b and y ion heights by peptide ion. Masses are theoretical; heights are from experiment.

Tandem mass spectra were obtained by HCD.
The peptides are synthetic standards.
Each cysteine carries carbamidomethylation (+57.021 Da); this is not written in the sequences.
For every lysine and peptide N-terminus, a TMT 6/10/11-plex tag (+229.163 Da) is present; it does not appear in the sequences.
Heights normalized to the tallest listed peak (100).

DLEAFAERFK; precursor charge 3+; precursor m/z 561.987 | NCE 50
- (340.23 3%) = y3^2+
- (345.20 77%) = b1
- (376.28 29%) = y1
- (458.28 38%) = b2
- (523.34 27%) = y2
- (549.32 2%) = y7^2+
- (587.32 100%) = b3
- (658.36 57%) = b4
- (670.38 2%) = y9^2+
- (679.45 2%) = y3
- (805.43 16%) = b5
- (876.47 6%) = b6
- (879.52 2%) = y5
- (1005.51 3%) = b7
- (1026.59 1%) = y6
- (1097.63 1%) = y7

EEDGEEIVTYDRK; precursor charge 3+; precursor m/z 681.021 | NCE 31
- (266.69 100%) = y2^2+
- (562.34 33%) = y7^2+
- (603.28 33%) = b3
- (719.89 100%) = y10^2+
- (918.39 33%) = b6

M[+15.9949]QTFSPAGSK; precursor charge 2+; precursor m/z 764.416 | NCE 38
- (344.71 2%) = y5^2+
- (376.28 29%) = y1
- (377.21 16%) = b1
- (463.31 14%) = y2
- (505.26 8%) = b2
- (520.33 33%) = y3
- (591.37 9%) = y4
- (606.31 7%) = b3
- (688.42 100%) = y5
- (753.38 6%) = b4
- (775.45 41%) = y6
- (840.41 6%) = b5
- (922.52 24%) = y7
- (1023.57 13%) = y8
- (1151.63 8%) = y9